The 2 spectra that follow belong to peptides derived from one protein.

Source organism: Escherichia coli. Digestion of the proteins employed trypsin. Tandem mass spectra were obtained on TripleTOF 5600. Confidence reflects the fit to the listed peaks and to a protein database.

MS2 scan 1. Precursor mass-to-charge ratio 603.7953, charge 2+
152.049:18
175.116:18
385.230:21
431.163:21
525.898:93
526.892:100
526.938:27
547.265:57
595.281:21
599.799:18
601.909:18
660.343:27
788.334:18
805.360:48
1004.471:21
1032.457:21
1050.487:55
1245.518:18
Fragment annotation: {"547.265": "b4+", "1050.487": "y8+", "805.360": "b6+", "660.343": "y5+", "1032.457": "b8+", "595.281": "prec-NH3++", "175.116": "y1+", "788.334": "b6-NH3+"}
Best candidate: RFQDEEVQR (98%)

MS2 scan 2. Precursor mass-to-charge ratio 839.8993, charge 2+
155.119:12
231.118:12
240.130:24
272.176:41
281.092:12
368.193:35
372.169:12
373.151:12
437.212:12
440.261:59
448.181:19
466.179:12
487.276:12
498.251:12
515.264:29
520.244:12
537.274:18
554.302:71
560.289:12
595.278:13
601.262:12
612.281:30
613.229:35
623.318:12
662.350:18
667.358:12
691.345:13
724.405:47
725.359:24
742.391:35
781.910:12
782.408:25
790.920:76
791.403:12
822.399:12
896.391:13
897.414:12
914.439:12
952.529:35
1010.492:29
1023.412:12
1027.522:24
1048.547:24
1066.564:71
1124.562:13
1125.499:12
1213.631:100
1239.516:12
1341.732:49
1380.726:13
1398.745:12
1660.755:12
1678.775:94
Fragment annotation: {"1213.631": "y11+", "790.920": "prec-H3PO4++", "554.302": "y5+", "1066.564": "y10+", "440.261": "y4+", "724.405": "y7+", "272.176": "y2+", "952.529": "y9+", "368.193": "b4-H3PO4+", "613.229": "b5+", "742.391": "b7-H3PO4+", "515.264": "b5-H3PO4+", "240.130": "b3-H3PO4+", "1027.522": "b10-H3PO4+", "1048.547": "y10-H2O+", "537.274": "y5-NH3+", "662.350": "y12-H2O++", "691.345": "y13-NH3++", "1380.726": "y13-H2O+", "281.092": "b2+", "822.399": "y8-NH3+", "914.439": "b9-H3PO4+", "1125.499": "b10+"}
Best candidate: S[Phospho]LGQFNLDGINPAPR (99%)

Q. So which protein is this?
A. Chaperone protein DnaK (dnaK, P0A6Z0).

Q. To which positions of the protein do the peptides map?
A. RFQDEEVQR (76-84), SLGQFNLDGINPAPR (453-467).

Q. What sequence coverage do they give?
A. Together they cover 24 out of 638 residues (4%).